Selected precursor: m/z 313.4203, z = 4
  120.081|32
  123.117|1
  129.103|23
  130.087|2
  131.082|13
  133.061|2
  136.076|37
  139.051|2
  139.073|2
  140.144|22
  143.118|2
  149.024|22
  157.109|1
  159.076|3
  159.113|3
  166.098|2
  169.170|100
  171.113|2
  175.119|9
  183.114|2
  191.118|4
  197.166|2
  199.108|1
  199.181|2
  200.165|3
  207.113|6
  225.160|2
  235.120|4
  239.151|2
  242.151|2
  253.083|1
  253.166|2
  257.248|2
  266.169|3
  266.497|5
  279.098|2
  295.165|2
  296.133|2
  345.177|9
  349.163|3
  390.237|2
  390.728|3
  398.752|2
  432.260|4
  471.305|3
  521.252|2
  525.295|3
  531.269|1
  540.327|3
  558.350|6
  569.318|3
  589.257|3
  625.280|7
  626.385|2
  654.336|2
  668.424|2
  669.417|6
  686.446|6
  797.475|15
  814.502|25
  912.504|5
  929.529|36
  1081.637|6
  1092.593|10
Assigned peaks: 175.119 = y1 +R | 558.350 = y4 +NIR | 686.446 = y5 +K | 814.502 = y6 +Q | 929.529 = y7 +D | 1092.593 = y8 +Y | 159.076 = b2 +SA | 157.109 = y1-H2O | 669.417 = y5-NH3 | 797.475 = y6-NH3 | 912.504 = y7-NH3 | 131.082 = a2 | 136.076 = imm Y
Matches: {"SAYDQKNIRR": "very strong"}
Error: -0.5 ppm
Intensity explained: 35%
Bond coverage: 6 of 9

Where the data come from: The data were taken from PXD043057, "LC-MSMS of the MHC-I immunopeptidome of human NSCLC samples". Organism(s): Homo sapiens. Frozen tumor tissue homogenized in CHAPS lysis buffer; MHC I complexes immunoprecipitated with W6/32 antibody beads, acid-eluted, peptides desalted on C18 stage tips; label-free nanoLC-MS/MS (C18, positive mode) on Q Exactive HF or Orbitrap Exploris 480. A protease was not used on the sample before the peptides were measured.